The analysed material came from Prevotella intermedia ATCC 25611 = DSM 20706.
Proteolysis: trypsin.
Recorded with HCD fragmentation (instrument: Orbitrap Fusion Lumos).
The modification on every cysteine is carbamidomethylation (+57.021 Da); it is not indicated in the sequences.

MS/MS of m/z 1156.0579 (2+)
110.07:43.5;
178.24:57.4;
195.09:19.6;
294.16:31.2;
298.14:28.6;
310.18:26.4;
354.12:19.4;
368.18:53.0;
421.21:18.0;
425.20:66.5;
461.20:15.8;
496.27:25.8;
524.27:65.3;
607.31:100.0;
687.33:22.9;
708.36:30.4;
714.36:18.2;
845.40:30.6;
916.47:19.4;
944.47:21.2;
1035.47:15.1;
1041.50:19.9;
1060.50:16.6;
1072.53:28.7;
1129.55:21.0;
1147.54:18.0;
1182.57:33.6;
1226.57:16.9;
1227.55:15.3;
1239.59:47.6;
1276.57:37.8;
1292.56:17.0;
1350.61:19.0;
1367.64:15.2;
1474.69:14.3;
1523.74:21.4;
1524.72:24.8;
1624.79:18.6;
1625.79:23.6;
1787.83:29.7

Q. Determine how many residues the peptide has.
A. A total of 21 residues.

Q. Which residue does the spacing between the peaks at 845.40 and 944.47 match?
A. Between the peaks lies a gap of 99.07, matching valine (V), for which the residue mass is 99.07.

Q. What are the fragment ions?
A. y2 (310.18), y5 (607.31), y6 (708.36), y10 (1182.57), y11 (1239.59), y12 (1367.64), y14 (1523.74), y15 (1624.79), y16 (1787.83), b3 (368.18), b4 (425.20), b5 (524.27), b6 (687.33), b8 (845.40), b9 (944.47), b10 (1072.53), b11 (1129.55), y3-H2O (421.21), a5 (496.27), a9 (916.47), precursor-NH3++ (1147.54), int HG (195.09), int HGV (294.16), int PAE (298.14), int PAEY (461.20), imm(H) (110.07), y15 isotope (1625.79)

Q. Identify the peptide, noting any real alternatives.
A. VMHGVYTGVQGPTFETPAEYK (prob. 0.99)

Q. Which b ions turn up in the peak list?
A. b3, b4, b5, b6, b8, b9, b10 and b11.

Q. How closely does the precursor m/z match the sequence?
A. The m/z should be 1156.0568 in theory, so the error is +0.9 ppm.